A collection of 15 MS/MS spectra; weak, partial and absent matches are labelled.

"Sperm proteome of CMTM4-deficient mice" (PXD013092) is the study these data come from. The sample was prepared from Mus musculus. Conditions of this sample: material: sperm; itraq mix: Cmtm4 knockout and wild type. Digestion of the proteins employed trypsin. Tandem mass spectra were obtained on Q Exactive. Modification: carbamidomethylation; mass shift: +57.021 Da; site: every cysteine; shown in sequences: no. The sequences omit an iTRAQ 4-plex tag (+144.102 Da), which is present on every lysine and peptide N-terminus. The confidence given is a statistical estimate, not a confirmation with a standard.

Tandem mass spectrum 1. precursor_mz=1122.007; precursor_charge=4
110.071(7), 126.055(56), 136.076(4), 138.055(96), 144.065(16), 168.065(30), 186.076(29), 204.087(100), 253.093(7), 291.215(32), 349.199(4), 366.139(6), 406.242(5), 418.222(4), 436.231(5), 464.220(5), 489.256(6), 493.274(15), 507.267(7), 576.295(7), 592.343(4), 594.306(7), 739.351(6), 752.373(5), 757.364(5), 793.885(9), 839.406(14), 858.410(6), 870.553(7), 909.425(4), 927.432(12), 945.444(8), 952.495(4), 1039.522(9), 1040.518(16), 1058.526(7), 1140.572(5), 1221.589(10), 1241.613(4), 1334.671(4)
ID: unknown
Measured neutral mass: 4483.999 Da

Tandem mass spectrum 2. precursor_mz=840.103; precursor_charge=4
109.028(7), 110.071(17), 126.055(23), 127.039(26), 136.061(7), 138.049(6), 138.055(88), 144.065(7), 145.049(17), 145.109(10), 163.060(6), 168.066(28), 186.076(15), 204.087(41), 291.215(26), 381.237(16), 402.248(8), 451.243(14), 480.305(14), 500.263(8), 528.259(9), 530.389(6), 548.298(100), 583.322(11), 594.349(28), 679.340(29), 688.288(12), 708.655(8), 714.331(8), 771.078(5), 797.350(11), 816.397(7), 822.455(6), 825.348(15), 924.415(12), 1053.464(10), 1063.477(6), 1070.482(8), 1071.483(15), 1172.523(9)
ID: YGYCHVEN[Glycan:HexNAc2Hex5]GTHMPCK (90%)
Chemical formula: C132[13C]6H213N27[15N]2O61S3; Matched intensity: 70%; Cleavages seen: 10 of 14; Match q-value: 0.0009; Protein: Disintegrin and metalloproteinase domain-containing protein 28 (Adam28, Q9JLN6); Measured neutral mass: 3356.383 Da
Ions assigned: {"110.071": "imm H", "138.055": "ox HexNAc fragment", "144.065": "ox HexNAc fragment", "145.109": "intact tag", "168.066": "ox HexNAc-2H2O", "186.076": "ox HexNAc-H2O", "204.087": "ox HexNAc", "291.215": "y1", "451.243": "y2", "500.263": "a3", "528.259": "b3", "548.298": "y3", "679.340": "y4", "688.288": "b4", "714.331": "Y0+++", "797.350": "a5", "816.397": "y5", "825.348": "b5", "924.415": "b6", "1053.464": "b7", "1071.483": "y8-NH3", "1172.523": "Y1++"}

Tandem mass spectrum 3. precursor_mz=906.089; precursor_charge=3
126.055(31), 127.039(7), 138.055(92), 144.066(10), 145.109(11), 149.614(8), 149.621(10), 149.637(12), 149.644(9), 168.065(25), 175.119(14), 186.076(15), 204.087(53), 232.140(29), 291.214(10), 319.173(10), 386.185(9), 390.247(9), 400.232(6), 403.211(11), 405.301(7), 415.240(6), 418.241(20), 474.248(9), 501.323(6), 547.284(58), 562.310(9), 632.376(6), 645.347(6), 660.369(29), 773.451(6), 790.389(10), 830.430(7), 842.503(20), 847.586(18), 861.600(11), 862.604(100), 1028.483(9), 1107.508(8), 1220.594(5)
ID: no peptide assigned
Measured neutral mass: 2715.245 Da

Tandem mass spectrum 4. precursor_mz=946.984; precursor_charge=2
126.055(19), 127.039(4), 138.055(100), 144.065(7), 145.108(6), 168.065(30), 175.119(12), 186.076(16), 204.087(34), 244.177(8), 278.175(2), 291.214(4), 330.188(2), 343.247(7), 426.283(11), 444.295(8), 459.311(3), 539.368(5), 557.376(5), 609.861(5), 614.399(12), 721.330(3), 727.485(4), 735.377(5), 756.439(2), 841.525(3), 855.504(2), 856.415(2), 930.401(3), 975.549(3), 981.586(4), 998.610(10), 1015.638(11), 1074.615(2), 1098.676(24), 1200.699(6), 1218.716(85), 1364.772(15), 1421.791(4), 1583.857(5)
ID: VVTLGLN[Glycan:HexNAc2Hex2Fuc1]R with an M+1 precursor (90%)
Chemical formula: C76[13C]3H138N15[15N]O36; Matched intensity: 80%; Cleavages seen: 7 of 7; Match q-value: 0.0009; Protein: L-amino-acid oxidase (Il4i1, O09046); Measured neutral mass: 1891.953 Da (M+1 peak)
Ions assigned: {"138.055": "ox HexNAc fragment", "144.065": "ox HexNAc fragment", "145.108": "intact tag", "168.065": "ox HexNAc-2H2O", "175.119": "y1", "186.076": "ox HexNAc-H2O", "204.087": "ox HexNAc", "244.177": "b1", "343.247": "b2", "426.283": "b3-H2O", "444.295": "b3", "539.368": "b4-H2O", "557.376": "b4", "609.861": "Y1++", "614.399": "b5", "727.485": "b6", "841.525": "b7", "1015.638": "Y0", "1218.716": "Y1", "1364.772": "Y1+Fuc", "1421.791": "Y2", "1583.857": "Y3"}

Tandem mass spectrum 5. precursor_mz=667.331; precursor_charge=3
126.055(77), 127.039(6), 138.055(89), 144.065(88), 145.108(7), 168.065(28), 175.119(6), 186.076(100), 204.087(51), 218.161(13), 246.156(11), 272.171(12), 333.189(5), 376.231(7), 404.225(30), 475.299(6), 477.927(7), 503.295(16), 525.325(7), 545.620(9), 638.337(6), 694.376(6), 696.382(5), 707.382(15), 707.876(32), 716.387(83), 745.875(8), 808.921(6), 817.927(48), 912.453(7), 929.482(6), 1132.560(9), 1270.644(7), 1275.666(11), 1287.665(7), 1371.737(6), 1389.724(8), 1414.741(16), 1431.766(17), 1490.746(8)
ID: TSAVSETSPRPR + O-linked sugar of composition HexNAc2Hex1 (+568.212 Da) (site open) (90%)
Measured neutral mass: 1998.971 Da
Ions assigned: {"138.055": "ox HexNAc fragment", "144.065": "ox HexNAc fragment", "145.108": "intact tag", "168.065": "ox HexNAc-2H2O", "175.119": "y1", "186.076": "ox HexNAc-H2O", "204.087": "ox HexNAc", "218.161": "a1", "246.156": "b1", "272.171": "y2", "333.189": "b2", "376.231": "a3", "404.225": "b3", "475.299": "a4", "477.927": "Y0+++", "503.295": "b4", "525.325": "y4", "545.620": "Y1+++", "696.382": "y6-NH3", "716.387": "Y0++", "817.927": "Y1++", "912.453": "y8-NH3", "929.482": "y8", "1431.766": "Y0"}

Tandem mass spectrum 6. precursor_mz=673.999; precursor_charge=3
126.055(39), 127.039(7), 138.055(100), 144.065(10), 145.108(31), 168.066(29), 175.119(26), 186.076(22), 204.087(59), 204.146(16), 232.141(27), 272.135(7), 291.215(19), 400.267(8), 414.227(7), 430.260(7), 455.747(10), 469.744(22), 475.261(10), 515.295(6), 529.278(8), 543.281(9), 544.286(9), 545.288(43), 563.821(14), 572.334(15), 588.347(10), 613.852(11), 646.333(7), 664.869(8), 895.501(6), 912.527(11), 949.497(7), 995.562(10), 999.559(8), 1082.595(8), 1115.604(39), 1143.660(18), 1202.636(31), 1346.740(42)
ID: SPLNLSVNR with an N-glycan of about 876 Da, composition not settled (90%)
Measured neutral mass: 2018.975 Da
Ions assigned: {"138.055": "ox HexNAc fragment", "144.065": "ox HexNAc fragment", "145.108": "intact tag", "168.066": "ox HexNAc-2H2O", "175.119": "y1", "186.076": "ox HexNAc-H2O", "204.087": "ox HexNAc", "204.146": "a1", "232.141": "b1", "272.135": "y2-NH3", "475.261": "y4", "572.334": "Y0++", "588.347": "y5", "895.501": "y8-NH3", "912.527": "y8", "1143.660": "Y0", "1346.740": "Y1"}

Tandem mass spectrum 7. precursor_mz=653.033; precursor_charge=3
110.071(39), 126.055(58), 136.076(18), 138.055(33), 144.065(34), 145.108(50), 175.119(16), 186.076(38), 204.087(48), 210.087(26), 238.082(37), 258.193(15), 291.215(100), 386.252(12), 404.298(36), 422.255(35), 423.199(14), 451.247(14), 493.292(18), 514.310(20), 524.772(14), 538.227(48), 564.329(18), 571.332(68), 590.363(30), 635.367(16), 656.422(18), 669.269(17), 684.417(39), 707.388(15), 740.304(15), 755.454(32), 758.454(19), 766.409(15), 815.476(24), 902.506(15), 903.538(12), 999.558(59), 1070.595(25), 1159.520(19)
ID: none found
Measured neutral mass: 1956.077 Da

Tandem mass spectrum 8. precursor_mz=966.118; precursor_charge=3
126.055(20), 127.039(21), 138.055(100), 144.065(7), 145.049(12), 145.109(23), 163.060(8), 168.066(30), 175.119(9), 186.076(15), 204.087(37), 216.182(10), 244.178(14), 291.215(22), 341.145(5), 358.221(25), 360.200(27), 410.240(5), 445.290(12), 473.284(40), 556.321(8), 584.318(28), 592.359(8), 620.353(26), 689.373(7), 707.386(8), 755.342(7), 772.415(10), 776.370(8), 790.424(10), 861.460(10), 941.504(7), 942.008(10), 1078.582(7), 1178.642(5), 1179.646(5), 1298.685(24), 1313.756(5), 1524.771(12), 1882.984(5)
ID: unknown
Measured neutral mass: 2895.332 Da

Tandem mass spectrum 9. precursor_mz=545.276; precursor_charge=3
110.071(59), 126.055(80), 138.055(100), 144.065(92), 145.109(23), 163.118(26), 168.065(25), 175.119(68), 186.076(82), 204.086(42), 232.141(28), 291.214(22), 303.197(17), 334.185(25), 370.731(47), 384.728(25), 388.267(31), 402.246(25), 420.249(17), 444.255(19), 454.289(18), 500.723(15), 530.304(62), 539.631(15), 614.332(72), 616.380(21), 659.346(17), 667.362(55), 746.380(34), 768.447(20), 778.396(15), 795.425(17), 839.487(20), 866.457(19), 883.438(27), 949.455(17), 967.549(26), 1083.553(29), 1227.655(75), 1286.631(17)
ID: SLHSTNPTAR, carrying O-linked sugar of composition HexNAc2 (+406.159 Da) at an undetermined site (90%)
Measured neutral mass: 1632.806 Da
Ions assigned: {"110.071": "imm H", "138.055": "ox HexNAc fragment", "144.065": "ox HexNAc fragment", "145.109": "intact tag", "168.065": "ox HexNAc-2H2O", "175.119": "y1", "186.076": "ox HexNAc-H2O", "204.086": "ox HexNAc", "232.141": "b1", "444.255": "y4", "454.289": "a3", "614.332": "Y0++", "659.346": "y6", "746.380": "y7", "883.438": "y8", "1227.655": "Y0"}

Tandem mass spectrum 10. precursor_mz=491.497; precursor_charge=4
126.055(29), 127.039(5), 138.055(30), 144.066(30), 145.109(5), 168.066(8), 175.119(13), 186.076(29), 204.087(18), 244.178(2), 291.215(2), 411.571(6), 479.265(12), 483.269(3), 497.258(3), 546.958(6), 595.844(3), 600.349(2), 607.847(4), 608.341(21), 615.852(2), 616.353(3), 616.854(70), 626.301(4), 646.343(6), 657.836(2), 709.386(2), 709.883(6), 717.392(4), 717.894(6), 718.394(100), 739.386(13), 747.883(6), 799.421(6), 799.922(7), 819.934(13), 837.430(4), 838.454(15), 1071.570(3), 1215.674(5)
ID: not identified
Measured neutral mass: 1961.959 Da

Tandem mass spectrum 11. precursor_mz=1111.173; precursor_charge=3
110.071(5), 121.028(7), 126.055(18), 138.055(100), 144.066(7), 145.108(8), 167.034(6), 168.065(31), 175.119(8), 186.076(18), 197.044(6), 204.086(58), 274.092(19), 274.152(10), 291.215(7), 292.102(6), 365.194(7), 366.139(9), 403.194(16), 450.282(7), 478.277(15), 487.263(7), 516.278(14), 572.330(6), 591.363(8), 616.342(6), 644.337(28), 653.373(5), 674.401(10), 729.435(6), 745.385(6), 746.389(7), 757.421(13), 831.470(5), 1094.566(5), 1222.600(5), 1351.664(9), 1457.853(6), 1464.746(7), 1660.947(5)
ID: GYLLTLN[Glycan:HexNAc3Hex6NeuAc1]FTK with an M+1 precursor (90%)
Chemical formula: C135[13C]6H228N18[15N]2O70; Matched intensity: 64%; Cleavages seen: 5 of 9; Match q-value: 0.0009; Protein: Lysosome-associated membrane glycoprotein 1 (Lamp1, P11438); Measured neutral mass: 3330.497 Da (M+1 peak)
Ions assigned: {"138.055": "ox HexNAc fragment", "144.066": "ox HexNAc fragment", "145.108": "intact tag", "168.065": "ox HexNAc-2H2O", "186.076": "ox HexNAc-H2O", "204.086": "ox HexNAc", "274.092": "ox NeuAc-H2O", "291.215": "y1", "292.102": "ox NeuAc", "365.194": "b2", "366.139": "ox HexHexNAc", "450.282": "a3", "478.277": "b3", "591.363": "b4", "653.373": "y4", "674.401": "b5-H2O", "729.435": "Y0++", "1094.566": "Y4++", "1457.853": "Y0", "1660.947": "Y1"}

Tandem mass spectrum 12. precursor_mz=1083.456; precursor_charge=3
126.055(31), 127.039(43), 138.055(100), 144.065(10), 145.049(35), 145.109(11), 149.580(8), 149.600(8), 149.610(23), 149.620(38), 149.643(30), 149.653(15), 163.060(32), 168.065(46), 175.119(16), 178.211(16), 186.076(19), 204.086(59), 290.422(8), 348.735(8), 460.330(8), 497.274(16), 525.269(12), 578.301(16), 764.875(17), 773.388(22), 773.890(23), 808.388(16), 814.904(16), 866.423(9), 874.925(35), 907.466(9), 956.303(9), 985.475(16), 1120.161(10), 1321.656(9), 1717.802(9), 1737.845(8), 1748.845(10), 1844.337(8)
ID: WGHN[Glycan:HexNAc2Hex8]VTEFQQR (90%)
Chemical formula: C130[13C]3H206N23[15N]O69; Matched intensity: 50%; Cleavages seen: 5 of 10; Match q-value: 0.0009; Protein: ERO1-like protein alpha (Ero1a, Q8R180); Measured neutral mass: 3247.346 Da
Ions assigned: {"138.055": "ox HexNAc fragment", "144.065": "ox HexNAc fragment", "145.109": "intact tag", "168.065": "ox HexNAc-2H2O", "175.119": "y1", "186.076": "ox HexNAc-H2O", "204.086": "ox HexNAc", "497.274": "a3", "525.269": "b3", "578.301": "y4", "773.388": "Y0++", "773.890": "Y0++ 13C", "808.388": "y6", "874.925": "Y1++", "907.466": "y7", "1748.845": "Y1"}

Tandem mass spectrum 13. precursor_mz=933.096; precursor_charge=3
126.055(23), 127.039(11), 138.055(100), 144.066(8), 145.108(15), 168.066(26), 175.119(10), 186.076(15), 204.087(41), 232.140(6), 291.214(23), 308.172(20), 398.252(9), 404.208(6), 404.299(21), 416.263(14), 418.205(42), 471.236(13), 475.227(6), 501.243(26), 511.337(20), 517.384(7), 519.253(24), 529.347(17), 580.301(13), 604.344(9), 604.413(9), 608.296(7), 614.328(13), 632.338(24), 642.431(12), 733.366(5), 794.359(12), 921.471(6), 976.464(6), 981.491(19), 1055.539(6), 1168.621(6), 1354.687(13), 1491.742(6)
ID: no confident match
Measured neutral mass: 2796.266 Da

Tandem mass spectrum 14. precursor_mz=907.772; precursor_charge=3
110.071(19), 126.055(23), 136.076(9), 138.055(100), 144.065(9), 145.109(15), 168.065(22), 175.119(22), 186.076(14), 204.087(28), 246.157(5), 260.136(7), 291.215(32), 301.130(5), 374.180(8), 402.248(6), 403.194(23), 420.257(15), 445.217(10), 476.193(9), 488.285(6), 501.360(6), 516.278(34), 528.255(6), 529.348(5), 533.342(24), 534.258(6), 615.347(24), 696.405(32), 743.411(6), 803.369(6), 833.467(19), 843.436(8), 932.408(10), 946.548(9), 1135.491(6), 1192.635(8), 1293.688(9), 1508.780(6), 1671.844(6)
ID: no peptide assigned
Measured neutral mass: 2720.294 Da

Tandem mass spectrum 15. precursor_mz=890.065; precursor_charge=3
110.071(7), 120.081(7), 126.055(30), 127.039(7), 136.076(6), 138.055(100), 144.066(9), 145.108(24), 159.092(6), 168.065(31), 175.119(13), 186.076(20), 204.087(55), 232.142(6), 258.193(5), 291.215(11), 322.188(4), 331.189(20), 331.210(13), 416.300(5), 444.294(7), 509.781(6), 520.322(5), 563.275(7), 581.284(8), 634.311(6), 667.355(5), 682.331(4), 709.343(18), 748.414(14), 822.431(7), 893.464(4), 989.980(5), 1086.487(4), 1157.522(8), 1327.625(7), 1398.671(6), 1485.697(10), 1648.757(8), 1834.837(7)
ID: unknown
Measured neutral mass: 2667.173 Da